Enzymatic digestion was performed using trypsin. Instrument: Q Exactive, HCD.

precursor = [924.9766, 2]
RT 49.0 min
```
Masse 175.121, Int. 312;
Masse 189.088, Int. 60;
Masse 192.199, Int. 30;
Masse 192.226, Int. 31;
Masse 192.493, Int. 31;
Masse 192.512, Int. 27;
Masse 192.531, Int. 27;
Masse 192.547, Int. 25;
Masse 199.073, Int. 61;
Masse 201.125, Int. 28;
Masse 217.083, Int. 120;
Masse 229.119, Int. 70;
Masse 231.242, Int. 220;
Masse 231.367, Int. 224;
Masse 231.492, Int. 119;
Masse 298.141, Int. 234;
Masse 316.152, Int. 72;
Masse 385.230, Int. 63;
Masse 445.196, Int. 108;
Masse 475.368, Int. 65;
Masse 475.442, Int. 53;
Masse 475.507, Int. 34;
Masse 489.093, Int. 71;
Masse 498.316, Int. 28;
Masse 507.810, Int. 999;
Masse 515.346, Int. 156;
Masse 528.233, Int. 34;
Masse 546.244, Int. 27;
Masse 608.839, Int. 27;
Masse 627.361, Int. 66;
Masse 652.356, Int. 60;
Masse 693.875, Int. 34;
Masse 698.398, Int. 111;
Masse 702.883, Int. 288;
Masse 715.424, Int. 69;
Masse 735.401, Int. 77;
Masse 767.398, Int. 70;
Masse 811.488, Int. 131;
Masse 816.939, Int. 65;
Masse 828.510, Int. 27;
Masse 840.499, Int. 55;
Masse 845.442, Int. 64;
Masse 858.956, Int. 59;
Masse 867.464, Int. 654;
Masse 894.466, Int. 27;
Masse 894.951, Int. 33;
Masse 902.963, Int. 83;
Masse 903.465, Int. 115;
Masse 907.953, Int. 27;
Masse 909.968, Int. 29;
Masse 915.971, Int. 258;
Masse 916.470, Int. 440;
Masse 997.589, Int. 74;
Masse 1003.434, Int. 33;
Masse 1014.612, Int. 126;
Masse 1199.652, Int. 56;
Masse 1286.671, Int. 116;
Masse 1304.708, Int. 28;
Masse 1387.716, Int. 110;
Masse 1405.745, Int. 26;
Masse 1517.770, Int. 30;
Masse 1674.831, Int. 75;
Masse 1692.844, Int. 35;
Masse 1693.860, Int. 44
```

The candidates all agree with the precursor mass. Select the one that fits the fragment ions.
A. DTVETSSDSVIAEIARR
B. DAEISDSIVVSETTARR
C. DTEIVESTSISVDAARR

Answer: A, DTVETSSDSVIAEIARR. Matched b and y fragment ions: 17 for A, 3 for B and 5 for C.

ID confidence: firm
Assignments: y_1+ = 175.121, a_2+ = 189.088, b_2-H2O+ = 199.073, internal-TV = 201.125, b_2+ = 217.083, internal-VE = 229.119, b_3-H2O+ = 298.141, b_3+ = 316.152, y_3-NH3+ = 385.230, b_4+ = 445.196, y_4-NH3+ = 498.316, y_9++ = 507.810, y_4+ = 515.346, b_5-H2O+ = 528.233, b_5+ = 546.244, y_11++ = 608.839, y_5-NH3+ = 627.361, y_12++ = 652.356, y_13-H2O++ = 693.875, y_6-NH3+ = 698.398, y_13++ = 702.883, y_6+ = 715.424, y_14++ = 767.398, y_7-NH3+ = 811.488, y_15++ = 816.939, y_7+ = 828.510, y_16-NH3++ = 858.956, y_16++ = 867.464, precursor-H2O++ = 915.971, precursor-NH3++ = 916.470, y_9-NH3+ = 997.589, b_10-H2O+ = 1003.434, y_9+ = 1014.612, y_11-NH3+ = 1199.652, y_12-NH3+ = 1286.671, y_13-NH3+ = 1387.716, b_16+ = 1674.831